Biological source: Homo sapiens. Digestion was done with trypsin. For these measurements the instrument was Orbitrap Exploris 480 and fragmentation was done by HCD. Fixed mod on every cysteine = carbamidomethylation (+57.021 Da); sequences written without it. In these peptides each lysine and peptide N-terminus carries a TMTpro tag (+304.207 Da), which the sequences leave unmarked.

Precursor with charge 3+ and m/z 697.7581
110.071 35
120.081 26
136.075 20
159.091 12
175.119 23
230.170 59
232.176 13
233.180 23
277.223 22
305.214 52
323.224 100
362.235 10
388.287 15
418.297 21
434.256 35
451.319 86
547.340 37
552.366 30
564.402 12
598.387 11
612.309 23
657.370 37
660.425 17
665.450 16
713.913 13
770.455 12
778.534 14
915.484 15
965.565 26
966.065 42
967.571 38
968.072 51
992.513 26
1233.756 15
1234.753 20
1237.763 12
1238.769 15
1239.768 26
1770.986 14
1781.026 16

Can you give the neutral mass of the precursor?
The value is 2090.252 Da, the product of (m/z − 1.00728) and 3.

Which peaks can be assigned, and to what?
y1 at 451.319, y2 at 552.366, y3 at 665.450, y4 at 778.534, b1 at 434.256, b6++ at 657.370, b7++ at 713.913, b8++ at 770.455, immonium F at 120.081, tag ion at 305.214

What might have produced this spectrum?
EGQFKDIITK
Assignment confidence: confident
Runners-up: none found